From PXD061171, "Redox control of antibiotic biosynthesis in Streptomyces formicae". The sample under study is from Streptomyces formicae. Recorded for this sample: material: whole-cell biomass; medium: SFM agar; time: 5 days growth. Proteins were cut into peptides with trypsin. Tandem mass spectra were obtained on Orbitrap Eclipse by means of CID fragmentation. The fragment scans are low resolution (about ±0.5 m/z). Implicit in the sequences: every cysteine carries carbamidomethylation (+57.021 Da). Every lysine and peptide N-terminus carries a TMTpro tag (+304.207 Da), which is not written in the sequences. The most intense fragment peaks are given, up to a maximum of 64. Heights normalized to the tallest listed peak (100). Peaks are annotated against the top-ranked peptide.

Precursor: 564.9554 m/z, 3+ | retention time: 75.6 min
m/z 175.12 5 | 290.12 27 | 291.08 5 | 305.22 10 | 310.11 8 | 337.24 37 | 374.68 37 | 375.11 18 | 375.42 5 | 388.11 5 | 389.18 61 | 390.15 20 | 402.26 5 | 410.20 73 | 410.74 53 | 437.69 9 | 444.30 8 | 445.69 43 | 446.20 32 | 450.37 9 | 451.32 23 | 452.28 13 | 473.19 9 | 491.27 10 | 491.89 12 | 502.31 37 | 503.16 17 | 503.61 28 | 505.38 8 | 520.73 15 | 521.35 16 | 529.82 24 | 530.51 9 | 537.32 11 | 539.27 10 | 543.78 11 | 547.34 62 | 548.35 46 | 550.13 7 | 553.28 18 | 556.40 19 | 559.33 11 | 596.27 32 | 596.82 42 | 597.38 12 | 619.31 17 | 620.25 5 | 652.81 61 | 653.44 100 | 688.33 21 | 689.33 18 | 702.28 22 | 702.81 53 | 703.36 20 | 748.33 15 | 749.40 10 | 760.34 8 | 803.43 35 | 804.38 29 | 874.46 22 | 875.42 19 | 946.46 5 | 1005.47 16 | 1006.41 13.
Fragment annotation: 175.12 [y(1) +R], 290.12 [y(2) +D], 389.18 [y(3) +V], 502.31 [y(4) +L], 688.33 [y(5) +W], 803.43 [y(6) +D], 402.26 [y(6)^2+], 874.46 [y(7) +A], 437.69 [y(7)^2+], 491.27 [b(2) +DA], 619.31 [b(3) +Q], 748.33 [b(4) +E], 445.69 [b(6)^2+ +AA], 1005.47 [b(7) +D], 596.27 [b(8)^2+ +W], 652.81 [b(9)^2+ +L], 702.81 [b(10)^2+ +V], 760.34 [b(11)^2+ +D], 473.19 [y(8)^2+ or b(2)-H2O], 390.15 [y(3) M+1], 503.16 [y(4) M+1], 620.25 [b(3) M+1], 1006.41 [b(7) M+1]
Assignment: DAQEAADWLVDR
Reliability: near certain, 99%
Modifications: only the fixed ones
Share of listed intensity explained: 37%
Cleavages seen: 10 of 11
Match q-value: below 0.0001
From protein: Uncharacterized protein (KY5_6465, A0A291QJ52)
Precursor neutral mass: 1691.844 Da
Residues whose order the peaks leave open: D1-A2